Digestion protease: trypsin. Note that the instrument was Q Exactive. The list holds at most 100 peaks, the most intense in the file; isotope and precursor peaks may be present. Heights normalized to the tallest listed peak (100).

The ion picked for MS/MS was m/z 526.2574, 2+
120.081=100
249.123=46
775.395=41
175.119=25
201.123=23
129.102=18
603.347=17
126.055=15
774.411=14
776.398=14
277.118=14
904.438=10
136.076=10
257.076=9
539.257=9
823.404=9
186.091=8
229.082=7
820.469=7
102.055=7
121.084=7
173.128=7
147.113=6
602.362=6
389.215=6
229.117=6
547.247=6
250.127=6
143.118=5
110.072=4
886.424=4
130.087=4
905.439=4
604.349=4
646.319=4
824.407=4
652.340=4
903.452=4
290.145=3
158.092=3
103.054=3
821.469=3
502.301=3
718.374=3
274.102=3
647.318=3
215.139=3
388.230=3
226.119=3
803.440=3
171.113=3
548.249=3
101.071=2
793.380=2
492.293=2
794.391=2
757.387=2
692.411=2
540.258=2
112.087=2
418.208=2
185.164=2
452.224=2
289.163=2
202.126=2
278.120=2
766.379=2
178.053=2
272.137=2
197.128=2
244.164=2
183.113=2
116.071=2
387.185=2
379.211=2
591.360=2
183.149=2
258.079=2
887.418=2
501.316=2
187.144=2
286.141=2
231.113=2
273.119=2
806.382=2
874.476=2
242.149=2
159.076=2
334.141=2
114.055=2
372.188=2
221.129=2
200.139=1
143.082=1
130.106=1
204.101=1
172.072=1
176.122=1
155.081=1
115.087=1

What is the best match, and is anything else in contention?
DLGNISYNR
Chance of being right: 90%
Other candidates: none

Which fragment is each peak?
112.087 = Imm-R-17 | 136.076 = Imm-Y | 158.092 = y1-17 | 175.119 = y1 | 176.122 = y1 isotope | 201.123 = a2 | 202.126 = a2 isotope | 229.117 = b2 | 272.137 = y2-17 | 286.141 = b3 | 289.163 = y2 | 452.224 = y3 | 539.257 = y4 | 540.258 = y4 isotope | 652.340 = y5 | 766.379 = y6 | 806.382 = y7-17 | 823.404 = y7 | 824.407 = y7 isotope

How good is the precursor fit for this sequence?
The calculated m/z comes out at 526.2620, for an error of -8.7 ppm.

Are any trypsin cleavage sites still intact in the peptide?
Missed cleavages: none.

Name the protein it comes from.
Histidine--tRNA ligase, cytoplasmic (LOC104232028, A0A1U7X183, Nicotiana sylvestris), residues 255 to 263; number of other genes with the same peptide: 3.